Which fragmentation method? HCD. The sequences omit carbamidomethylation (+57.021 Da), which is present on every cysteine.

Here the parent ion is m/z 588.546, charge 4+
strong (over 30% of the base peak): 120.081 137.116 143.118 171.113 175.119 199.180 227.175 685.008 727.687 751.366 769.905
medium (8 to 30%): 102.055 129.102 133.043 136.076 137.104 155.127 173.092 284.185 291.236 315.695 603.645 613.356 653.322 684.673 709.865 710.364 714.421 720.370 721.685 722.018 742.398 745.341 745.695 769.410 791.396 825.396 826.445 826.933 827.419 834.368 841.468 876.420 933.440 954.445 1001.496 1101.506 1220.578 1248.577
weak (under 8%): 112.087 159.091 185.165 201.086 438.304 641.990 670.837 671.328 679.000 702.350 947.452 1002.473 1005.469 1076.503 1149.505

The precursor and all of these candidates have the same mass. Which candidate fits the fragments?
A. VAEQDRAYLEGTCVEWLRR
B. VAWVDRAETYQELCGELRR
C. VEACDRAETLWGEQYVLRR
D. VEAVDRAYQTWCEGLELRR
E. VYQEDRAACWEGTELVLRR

Answer A: VAEQDRAYLEGTCVEWLRR. Counting the matched b and y ions gives 12 for A, 5 for B, 4 for C, 4 for D and 5 for E.

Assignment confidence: 99%
Interpreted peaks:
| m/z | ion |
|---|---|
| 175.119 | y_1 +R |
| 315.695 | y_4^2+ +WLR |
| 653.322 | y_10^2+ |
| 709.865 | y_11^2+ +L |
| 791.396 | y_12^2+ +Y |
| 603.645 | y_14^3+ +RA |
| 641.990 | y_15^3+ +D |
| 684.673 | y_16^3+ +Q |
| 727.687 | y_17^3+ +E |
| 751.366 | y_18^3+ +A |
| 171.113 | b_2 +VA |
| 933.440 | b_8 |
| 613.356 | y_4-NH3 |
| 742.398 | y_5-NH3 |
| 841.468 | y_6-NH3 |
| 1001.496 | y_7-NH3 |
| 143.118 | a_2 |
| 173.092 | internal AE-CO |
| 201.086 | internal AE |
| 102.055 | E immonium |
| 112.087 | R-NH3 immonium |
| 133.043 | C(cam) immonium |
| 136.076 | Y immonium |
| 159.091 | W immonium |
| 685.008 | y_16^3+ M+1 |
| 710.364 | y_11^2+ M+1 |